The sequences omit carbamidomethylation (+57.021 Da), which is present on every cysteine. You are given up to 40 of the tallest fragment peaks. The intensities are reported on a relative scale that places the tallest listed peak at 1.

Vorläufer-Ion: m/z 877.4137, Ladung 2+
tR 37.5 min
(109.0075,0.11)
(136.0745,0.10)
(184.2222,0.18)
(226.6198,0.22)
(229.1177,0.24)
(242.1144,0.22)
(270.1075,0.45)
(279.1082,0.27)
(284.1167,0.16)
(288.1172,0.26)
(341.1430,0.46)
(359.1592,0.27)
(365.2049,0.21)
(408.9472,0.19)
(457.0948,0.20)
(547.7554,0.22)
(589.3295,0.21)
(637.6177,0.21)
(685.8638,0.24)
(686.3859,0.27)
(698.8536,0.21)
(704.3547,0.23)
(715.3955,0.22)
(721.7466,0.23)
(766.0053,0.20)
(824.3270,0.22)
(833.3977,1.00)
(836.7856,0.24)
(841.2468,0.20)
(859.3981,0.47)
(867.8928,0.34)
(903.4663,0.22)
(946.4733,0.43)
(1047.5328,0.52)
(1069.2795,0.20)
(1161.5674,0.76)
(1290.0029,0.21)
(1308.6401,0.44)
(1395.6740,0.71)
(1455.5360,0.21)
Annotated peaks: 589.3295: y(6), 704.3547: y(7) +D, 833.3977: y(8) +E, 946.4733: y(9) +I, 1047.5328: y(10) +T, 1161.5674: y(11) +N, 1308.6401: y(12) +F, 1395.6740: y(13) +S, 288.1172: b(3) +DAT, 359.1592: b(4) +A, 270.1075: b(3)-H2O, 341.1430: b(4)-H2O
Peptide: DATASFNTIEDSGINAK
P(correct): 99%
Modifications: none; Mass error: -2.2 ppm; Intensity explained: 48%; Neutral mass: 1752.813 Da

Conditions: Sample details: run type: standard. Frag. method: HCD. Origin: chemical peptide synthesis.